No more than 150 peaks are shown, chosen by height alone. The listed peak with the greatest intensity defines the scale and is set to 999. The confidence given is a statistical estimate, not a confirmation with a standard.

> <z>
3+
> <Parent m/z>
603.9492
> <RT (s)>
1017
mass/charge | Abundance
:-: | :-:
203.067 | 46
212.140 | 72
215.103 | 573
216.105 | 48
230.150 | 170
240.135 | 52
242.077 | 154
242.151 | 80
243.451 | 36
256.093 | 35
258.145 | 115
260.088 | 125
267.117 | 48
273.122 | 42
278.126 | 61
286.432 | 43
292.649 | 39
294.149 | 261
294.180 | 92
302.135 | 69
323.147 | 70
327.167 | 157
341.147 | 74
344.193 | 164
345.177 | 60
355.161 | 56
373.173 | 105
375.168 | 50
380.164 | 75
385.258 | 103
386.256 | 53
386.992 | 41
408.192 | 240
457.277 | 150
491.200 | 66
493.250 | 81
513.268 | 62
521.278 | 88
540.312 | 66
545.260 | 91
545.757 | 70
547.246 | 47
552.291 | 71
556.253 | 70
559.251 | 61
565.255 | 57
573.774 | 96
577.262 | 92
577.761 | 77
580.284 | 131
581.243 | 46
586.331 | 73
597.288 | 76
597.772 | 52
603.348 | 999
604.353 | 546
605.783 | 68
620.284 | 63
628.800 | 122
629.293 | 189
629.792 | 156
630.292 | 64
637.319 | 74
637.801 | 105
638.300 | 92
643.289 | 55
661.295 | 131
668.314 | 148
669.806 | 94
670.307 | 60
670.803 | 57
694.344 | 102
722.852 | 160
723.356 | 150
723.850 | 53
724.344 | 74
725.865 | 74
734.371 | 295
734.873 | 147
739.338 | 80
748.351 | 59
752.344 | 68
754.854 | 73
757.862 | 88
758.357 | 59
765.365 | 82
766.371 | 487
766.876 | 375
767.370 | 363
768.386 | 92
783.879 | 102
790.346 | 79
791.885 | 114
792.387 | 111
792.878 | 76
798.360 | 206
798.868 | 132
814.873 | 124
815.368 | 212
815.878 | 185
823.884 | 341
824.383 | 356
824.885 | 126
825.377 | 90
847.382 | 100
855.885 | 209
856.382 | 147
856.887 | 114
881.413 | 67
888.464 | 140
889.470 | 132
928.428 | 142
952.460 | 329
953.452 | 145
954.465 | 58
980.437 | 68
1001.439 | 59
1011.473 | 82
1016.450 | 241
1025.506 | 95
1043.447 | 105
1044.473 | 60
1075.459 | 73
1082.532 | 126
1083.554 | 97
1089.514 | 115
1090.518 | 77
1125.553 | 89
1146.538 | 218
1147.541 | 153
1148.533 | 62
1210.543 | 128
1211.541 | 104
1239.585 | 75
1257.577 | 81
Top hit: VDSALQ[+0.9840]GHGQ[+0.9840]YMLNM[+15.9949]K
Conf.: 0.75
Not ruled out: VDSALQ[+0.9840]GHGQYMLNM[+15.9949]K as its M+1 isotope [0.10]
The extra dalton could be deamidation or an isotope peak.
Observed mass: 1808.826 Da
Matched peaks (best match): 215.103 b(2), 766.371 y(14)-CH4SO++, 766.876 y(14)-CH4SO++ M+1, 824.383 y(15)-CH4SO++ M+1, 823.884 y(15)-CH4SO++, 294.149 y(2), 408.192 y(3), 855.885 y(15)++, 798.360 y(14)++, 230.150 y(2)-CH4SO, 344.193 y(3)-CH4SO, 722.852 y(13)-CH4SO++, 457.277 y(4)-CH4SO, 723.356 y(13)-CH4SO++ M+1, 856.382 y(15)++ M+1, 798.868 y(14)++ M+1, 824.885 y(15)-CH4SO++ M+2, 856.887 y(15)++ M+2, 373.173 b(4), 521.278 y(4), 597.288 b(6)-H2O, 754.854 y(13)++, 302.135 b(3), 345.177 a(4), 1001.439 y(8), 355.161 b(4)-H2O, 216.105 b(2) M+1

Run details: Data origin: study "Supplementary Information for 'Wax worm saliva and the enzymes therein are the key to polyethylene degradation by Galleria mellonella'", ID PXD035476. The sample material stems from Galleria mellonella. Protein cleavage by trypsin. The spectra were recorded on Q Exactive HF.